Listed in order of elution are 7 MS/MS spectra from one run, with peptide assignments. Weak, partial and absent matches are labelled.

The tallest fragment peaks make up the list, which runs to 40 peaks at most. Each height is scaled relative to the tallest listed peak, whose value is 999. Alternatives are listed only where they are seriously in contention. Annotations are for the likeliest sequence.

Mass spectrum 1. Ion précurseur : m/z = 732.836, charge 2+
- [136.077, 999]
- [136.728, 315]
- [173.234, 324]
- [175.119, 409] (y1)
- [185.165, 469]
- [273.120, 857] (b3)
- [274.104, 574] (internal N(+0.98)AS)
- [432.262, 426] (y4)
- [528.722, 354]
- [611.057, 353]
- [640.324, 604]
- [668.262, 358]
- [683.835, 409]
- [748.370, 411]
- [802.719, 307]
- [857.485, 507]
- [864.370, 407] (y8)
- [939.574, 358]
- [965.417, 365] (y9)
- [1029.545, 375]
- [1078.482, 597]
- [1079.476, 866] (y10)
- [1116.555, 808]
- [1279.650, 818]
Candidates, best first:
1. SNALNTDSDN(+0.98)ASVR [0.75]
2. something unlisted [0.25]

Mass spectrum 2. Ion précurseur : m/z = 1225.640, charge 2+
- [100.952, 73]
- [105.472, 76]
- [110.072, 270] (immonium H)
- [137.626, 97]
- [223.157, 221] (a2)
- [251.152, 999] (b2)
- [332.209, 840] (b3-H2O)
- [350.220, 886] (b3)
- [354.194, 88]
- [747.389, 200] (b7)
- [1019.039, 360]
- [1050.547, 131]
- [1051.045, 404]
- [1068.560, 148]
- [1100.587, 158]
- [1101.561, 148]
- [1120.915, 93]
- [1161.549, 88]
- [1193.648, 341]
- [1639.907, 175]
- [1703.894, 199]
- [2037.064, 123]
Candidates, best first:
1. HLVPQGN(+0.98)GYSLYIRPTM(+15.99)IGTSK at M+1 [0.60]
2. something unlisted [0.40]

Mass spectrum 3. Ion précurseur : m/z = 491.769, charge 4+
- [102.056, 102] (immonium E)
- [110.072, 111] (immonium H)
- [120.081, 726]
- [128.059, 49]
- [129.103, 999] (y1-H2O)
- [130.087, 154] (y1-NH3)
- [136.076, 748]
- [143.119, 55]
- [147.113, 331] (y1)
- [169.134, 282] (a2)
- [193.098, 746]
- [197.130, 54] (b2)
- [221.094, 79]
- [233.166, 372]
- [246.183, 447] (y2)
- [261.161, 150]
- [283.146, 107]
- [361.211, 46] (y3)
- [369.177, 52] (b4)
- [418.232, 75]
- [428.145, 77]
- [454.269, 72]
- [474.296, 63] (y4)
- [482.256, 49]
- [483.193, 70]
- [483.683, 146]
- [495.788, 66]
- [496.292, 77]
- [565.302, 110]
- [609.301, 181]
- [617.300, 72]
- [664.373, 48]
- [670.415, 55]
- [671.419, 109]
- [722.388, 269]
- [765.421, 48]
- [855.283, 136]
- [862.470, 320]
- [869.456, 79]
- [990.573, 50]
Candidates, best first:
1. PVDGLEGTVKEDHILDVK [0.90]
Modifications: none; Calculated mass: 1963.0262 Da; Bonds covered: 6 of 17

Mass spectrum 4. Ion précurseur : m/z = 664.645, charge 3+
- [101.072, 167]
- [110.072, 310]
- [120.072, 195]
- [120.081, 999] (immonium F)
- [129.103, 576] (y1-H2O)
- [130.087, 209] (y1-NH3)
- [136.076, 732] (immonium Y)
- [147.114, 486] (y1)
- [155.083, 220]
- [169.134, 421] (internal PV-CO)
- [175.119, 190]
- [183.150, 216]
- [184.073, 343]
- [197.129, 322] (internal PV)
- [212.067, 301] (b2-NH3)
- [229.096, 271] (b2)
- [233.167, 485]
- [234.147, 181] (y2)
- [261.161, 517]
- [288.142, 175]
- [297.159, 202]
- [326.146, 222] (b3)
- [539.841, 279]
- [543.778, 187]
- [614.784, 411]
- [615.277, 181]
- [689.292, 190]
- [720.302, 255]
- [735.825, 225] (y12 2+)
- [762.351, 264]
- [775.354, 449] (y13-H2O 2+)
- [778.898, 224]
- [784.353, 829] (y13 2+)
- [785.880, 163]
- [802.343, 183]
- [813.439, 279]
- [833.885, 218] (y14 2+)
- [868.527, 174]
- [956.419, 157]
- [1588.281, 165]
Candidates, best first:
1. NNPVPPELTLDYYGFSK with a potassium ion in place of a proton (+37.956 Da) (unlocalised) [0.40]
2. something unlisted [0.60]

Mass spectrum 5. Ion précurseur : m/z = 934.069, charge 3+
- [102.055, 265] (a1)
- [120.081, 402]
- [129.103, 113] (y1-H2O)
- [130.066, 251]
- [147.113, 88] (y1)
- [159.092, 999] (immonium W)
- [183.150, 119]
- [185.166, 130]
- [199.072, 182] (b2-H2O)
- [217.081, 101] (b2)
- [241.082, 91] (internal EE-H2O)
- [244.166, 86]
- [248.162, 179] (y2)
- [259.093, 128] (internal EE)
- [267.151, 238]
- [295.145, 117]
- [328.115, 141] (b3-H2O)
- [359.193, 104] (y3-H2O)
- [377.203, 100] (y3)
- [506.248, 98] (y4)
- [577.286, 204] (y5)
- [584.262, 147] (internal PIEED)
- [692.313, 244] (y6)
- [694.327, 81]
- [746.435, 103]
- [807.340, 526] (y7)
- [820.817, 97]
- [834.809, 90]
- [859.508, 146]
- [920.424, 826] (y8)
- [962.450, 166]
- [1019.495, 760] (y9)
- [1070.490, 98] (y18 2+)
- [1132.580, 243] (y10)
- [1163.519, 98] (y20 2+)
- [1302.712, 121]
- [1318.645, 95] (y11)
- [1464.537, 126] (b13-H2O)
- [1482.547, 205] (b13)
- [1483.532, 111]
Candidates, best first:
1. ESEEGESEPIEEDWLVLDDAEETK, carrying a sodium ion in place of a proton (+21.982 Da) at an undetermined site [0.90]

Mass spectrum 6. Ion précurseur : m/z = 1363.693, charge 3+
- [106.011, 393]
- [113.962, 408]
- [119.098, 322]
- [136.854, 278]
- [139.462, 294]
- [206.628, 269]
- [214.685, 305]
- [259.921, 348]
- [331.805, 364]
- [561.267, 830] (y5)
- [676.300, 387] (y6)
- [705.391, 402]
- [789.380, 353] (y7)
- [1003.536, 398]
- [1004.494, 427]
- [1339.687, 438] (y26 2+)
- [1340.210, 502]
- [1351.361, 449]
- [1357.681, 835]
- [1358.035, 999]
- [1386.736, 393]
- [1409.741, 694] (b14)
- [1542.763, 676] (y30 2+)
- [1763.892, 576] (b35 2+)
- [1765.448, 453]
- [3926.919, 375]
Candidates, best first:
1. FSGGSHGFLIGHIVPEAAEGGPIGLVRDGDEIIIDADNNK at M+2 [0.60]
2. something unlisted [0.40]

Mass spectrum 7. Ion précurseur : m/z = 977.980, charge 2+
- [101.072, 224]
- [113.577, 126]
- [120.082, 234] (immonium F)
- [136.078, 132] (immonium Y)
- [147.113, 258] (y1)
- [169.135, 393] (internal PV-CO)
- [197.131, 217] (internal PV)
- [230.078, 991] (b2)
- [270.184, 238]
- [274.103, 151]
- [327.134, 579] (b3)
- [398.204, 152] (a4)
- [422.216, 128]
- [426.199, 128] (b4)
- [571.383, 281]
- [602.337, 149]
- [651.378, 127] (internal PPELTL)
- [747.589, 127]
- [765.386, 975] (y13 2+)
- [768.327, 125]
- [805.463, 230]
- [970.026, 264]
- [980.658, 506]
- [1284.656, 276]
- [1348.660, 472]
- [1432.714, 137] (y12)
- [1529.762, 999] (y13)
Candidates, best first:
1. NN(+0.98)PVPPELTLDYYGFSK [0.45]
2. N(+0.98)NPVPPELTLDYYGFSK [0.40]
3. something unlisted [0.15]
The doubt is over which residue is modified.

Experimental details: Species: Saccharomyces cerevisiae. The study screens AMPylated (and phosphorylated) proteins in yeast mitochondria from wild-type cells and cells lacking the SelO-family AMPylase Fmp40. Percoll-purified mitochondria from both strains were analysed label-free, alongside Trx3-myc pull-downs from both backgrounds. A role for Atp16 serine 29 modification in ATP synthase coupling was then tested with point mutants. Experimental condition: material: mitochondria; genotype: fmp40 deletion; method: Orbitrap Exploris 480, DDA positive mode. The proteins were cleaved with trypsin. The method of fragmentation was HCD.